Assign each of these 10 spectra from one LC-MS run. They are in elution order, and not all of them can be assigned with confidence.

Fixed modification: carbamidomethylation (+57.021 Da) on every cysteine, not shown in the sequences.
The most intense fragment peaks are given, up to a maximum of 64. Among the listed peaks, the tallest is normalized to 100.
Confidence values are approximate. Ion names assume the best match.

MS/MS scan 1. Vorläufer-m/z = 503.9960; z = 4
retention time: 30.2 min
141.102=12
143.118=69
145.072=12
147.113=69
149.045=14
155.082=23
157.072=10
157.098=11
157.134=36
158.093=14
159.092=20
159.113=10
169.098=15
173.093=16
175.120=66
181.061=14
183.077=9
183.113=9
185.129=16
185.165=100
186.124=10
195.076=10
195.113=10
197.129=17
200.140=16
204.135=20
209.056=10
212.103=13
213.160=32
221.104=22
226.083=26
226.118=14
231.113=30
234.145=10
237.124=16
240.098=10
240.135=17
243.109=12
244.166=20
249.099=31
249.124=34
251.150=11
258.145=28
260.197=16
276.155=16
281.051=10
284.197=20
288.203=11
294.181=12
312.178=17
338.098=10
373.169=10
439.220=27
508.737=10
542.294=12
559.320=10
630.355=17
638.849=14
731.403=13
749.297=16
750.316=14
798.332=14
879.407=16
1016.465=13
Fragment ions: -
Best hit: not identified

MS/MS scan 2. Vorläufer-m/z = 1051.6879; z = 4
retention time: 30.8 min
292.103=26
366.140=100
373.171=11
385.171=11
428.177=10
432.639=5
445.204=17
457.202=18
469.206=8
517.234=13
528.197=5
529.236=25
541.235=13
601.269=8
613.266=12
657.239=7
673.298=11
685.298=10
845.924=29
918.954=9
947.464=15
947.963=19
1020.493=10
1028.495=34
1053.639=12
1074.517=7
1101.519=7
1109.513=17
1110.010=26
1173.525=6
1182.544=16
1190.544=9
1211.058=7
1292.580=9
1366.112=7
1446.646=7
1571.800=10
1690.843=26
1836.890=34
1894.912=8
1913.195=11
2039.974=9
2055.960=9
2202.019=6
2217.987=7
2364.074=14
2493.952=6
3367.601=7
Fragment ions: -
Best hit: no reliable match

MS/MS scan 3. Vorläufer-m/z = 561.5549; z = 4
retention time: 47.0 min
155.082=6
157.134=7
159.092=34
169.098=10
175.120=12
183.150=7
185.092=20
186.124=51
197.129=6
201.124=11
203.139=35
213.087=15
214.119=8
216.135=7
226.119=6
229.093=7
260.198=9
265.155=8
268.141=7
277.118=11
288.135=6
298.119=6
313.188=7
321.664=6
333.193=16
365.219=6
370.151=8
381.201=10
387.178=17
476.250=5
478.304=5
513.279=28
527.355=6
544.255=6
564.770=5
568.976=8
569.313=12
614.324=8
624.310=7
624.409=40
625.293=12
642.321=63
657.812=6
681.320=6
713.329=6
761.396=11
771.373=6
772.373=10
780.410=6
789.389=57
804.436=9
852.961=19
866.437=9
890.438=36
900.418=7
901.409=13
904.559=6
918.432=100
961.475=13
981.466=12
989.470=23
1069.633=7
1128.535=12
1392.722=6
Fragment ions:
260.198: y2
527.355: y5
624.409: y6
1069.633: y10
804.436: y14^2+
852.961: y15^2+
568.976: y15^3+
214.119: b2
624.310: b17^3+
186.124: a2
569.313: y15^3+ isotope
Best hit: NVIPDPSKYCGPYKPPGILK
ID confidence: fairly high
Probable second peptide in the scan: AAVEWFDGKDFQGSK, 3+, precursor 562.27. Ions: y6 681.320, y8 866.437, y9 981.466, y10 1128.535

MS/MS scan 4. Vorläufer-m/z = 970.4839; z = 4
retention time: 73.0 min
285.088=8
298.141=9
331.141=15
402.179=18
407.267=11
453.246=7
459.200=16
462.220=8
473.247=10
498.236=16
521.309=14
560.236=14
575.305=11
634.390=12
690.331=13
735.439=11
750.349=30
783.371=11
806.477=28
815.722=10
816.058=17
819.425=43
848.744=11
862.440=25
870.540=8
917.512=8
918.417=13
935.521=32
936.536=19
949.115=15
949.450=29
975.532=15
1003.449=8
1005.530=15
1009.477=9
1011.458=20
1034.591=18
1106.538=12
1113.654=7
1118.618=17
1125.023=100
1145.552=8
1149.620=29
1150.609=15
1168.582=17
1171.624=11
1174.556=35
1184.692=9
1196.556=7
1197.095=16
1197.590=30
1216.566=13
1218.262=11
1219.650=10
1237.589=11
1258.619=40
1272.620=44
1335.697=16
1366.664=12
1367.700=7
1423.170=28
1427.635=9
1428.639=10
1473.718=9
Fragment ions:
407.267: y3
521.309: y4
634.390: y5
735.439: y6
806.477: y7
935.521: y8
1034.591: y9
1149.620: y10
575.305: y10^2+
1335.697: y11
1125.023: b18^2+
750.349: b18^3+
1174.556: b19^2+
783.371: b19^3+
815.722: b20^3+
1272.620: b21^2+
848.744: b21^3+
1423.170: b23^2+
949.115: b23^3+
917.512: y8-H2O
498.236: internal PVWD
816.058: b20^3+ isotope
949.450: b23^3+ isotope
Best hit: VQWPPRELCSACHNERLDVPVWDVEATLNFLK
ID confidence: fairly high

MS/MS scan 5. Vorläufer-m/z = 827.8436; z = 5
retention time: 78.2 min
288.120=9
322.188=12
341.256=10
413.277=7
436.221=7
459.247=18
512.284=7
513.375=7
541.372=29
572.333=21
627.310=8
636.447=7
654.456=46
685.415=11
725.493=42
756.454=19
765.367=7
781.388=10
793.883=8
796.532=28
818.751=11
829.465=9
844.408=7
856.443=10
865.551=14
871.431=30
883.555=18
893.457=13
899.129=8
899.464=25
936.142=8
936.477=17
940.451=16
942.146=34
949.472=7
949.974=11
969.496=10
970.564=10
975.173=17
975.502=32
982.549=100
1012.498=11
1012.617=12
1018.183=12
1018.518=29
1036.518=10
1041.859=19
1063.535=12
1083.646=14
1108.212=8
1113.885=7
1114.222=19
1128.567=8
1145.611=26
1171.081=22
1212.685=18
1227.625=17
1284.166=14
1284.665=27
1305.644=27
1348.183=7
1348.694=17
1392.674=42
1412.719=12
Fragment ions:
322.188: y2
459.247: y3
572.333: y4
685.415: y5
756.454: y6
982.549: y8
1145.611: y9
1305.644: y10
1392.674: y11
765.367: y12^2+
793.883: y13^2+
844.408: y14^2+
949.472: y16^2+
1171.081: y20^2+
1227.625: y21^2+
818.751: y21^3+
1284.166: y22^2+
856.443: y22^3+
1348.183: y23^2+
899.129: y23^3+
1412.719: y24^2+
942.146: y24^3+
975.173: y25^3+
1018.183: y26^3+
1041.859: y27^3+
1113.885: y29^3+
341.256: b3
541.372: b5
654.456: b6
725.493: b7
796.532: b8
883.555: b9
1083.646: b11
1212.685: b12
636.447: b6-H2O
865.551: b9-H2O
513.375: a5
288.120: internal ASE
413.277: internal IVSL
899.464: y23^3+ isotope
949.974: y16^2+ isotope
975.502: y25^3+ isotope
1018.518: y26^3+ isotope
1114.222: y29^3+ isotope
1284.665: y22^2+ isotope
1348.694: y23^2+ isotope
Best hit: KIVSLLAASEAEVEQLLSERAPLTGHSCYPEALLHFR
ID confidence: high

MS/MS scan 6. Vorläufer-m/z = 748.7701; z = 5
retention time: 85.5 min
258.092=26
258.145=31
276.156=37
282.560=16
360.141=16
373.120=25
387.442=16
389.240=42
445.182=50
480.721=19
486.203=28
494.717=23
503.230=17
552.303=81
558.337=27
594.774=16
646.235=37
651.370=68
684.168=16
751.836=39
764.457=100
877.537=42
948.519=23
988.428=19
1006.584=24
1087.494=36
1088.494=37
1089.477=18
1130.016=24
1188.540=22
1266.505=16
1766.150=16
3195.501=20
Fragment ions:
276.156: y2
389.240: y3
552.303: y4
651.370: y5
764.457: y6
877.537: y7
1006.584: y8
1089.477: b9
1188.540: b10
594.774: b10^2+
258.145: y2-H2O
258.092: internal PC
360.141: internal TEE
373.120: internal PCD
486.203: internal LPCD
503.230: internal CKDV
646.235: internal PCDIC
Best hit: SLPCDICKDVVTAAGDMLKDNATEEEILVYLEK
ID confidence: fairly high

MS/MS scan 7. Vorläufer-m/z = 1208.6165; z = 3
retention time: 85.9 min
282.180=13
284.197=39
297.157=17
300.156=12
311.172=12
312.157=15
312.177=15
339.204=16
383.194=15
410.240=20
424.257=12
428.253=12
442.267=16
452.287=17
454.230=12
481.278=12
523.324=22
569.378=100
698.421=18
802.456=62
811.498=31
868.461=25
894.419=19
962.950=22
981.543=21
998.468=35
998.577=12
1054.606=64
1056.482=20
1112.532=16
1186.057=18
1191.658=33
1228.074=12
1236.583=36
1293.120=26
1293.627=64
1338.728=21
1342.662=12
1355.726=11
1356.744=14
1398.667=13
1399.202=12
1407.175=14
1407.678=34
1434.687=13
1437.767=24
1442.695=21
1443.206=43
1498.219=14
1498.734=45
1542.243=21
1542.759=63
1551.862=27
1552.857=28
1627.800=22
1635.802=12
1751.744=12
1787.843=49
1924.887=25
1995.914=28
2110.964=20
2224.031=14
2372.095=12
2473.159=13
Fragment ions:
569.378: y5
698.421: y6
811.498: y7
1054.606: y9
1191.658: y10
1338.728: y11
1498.734: y12
1627.800: y13
1787.843: y14
894.419: y14^2+
1924.887: y15
962.950: y15^2+
1995.914: y16
998.468: y16^2+
2110.964: y17
2224.031: y18
1112.532: y18^2+
1186.057: y19^2+
1236.583: y20^2+
1293.120: y21^2+
1342.662: y22^2+
1442.695: y24^2+
1542.243: y26^2+
284.197: b3
442.267: b5
1407.175: b25^2+
1228.074: y20-NH3^2+
1498.219: y25-NH3^2+
424.257: b5-H2O
523.324: b6-H2O
1398.667: b25-NH3^2+
300.156: internal AEV
1293.627: y21^2+ isotope
1407.678: b25^2+ isotope
1443.206: y24^2+ isotope
Best hit: LLGASVAQAEVLTFLDAHCECFHGWLEPLLAR
ID confidence: high

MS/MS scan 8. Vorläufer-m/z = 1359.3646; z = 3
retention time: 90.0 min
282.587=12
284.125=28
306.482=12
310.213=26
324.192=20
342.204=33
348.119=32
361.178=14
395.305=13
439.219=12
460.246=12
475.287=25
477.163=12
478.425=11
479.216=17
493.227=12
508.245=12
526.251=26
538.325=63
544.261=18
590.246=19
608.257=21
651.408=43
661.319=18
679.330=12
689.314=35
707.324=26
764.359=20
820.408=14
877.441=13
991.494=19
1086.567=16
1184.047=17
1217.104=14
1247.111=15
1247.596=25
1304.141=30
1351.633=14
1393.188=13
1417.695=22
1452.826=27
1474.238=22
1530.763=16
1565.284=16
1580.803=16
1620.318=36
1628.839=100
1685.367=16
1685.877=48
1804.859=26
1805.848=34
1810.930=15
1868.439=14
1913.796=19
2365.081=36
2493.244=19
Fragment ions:
475.287: y4
764.359: y6
877.441: y7
439.219: y7^2+
991.494: y8
1804.859: y16
2365.081: y21
1247.111: y22^2+
1417.695: y25^2+
1474.238: y26^2+
1530.763: y27^2+
1628.839: y29^2+
1685.367: y30^2+
342.204: b3
544.261: b5
707.324: b6
820.408: b7
1086.567: y9-H2O
1620.318: y29-NH3^2+
324.192: b3-H2O
526.251: b5-H2O
689.314: b6-H2O
679.330: a6
284.125: internal PGE
310.213: internal LPV
348.119: internal EMS
479.216: internal DSYL
538.325: internal PVILD
651.408: internal PVILDI
1685.877: y30^2+ isotope
1805.848: y16 isotope
Best hit: EIVDSYLPVILDIIKGEMSRPGEVCSALNLCESLQK
ID confidence: fairly high

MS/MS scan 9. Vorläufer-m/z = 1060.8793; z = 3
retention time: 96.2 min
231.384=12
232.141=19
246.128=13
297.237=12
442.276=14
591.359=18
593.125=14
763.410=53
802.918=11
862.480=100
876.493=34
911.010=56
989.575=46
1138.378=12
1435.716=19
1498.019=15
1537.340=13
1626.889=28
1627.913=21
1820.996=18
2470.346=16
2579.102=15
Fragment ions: -
Best hit: unassigned

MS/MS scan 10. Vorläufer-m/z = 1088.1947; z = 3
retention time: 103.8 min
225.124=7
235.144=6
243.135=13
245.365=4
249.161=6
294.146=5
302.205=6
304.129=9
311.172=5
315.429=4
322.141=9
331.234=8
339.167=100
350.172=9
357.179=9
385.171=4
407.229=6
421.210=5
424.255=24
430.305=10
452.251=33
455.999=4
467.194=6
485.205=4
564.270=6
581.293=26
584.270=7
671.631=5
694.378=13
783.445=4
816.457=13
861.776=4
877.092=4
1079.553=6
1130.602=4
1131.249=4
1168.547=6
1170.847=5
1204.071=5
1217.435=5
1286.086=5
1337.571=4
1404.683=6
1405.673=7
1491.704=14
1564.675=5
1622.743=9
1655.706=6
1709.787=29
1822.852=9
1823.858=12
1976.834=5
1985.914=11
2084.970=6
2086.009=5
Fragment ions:
331.234: y3
430.305: y4
816.457: y7
1404.683: y11
1491.704: y12
1622.743: y13
1709.787: y14
1822.852: y15
1985.914: y16
225.124: b2
339.167: b3
452.251: b4
581.293: b5
694.378: b6
322.141: b3-NH3
564.270: b5-NH3
311.172: a3
424.255: a4
243.135: internal LE
350.172: internal SYV
357.179: internal NLE
421.210: internal ASYV
485.205: internal YASY
1823.858: y15 isotope
Best hit: [-17.0265]-QINLELYASYVYLSMSYYFDRDDVALK
ID confidence: high

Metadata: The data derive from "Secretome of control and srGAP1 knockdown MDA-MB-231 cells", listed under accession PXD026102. The sample was prepared from Homo sapiens. Sample details: strain: MDA-MB-231; material: conditioned medium (secretome); health: breast cancer; time: 48 h conditioning. The proteins were cleaved with trypsin. Acquisition instrument: Q Exactive HF.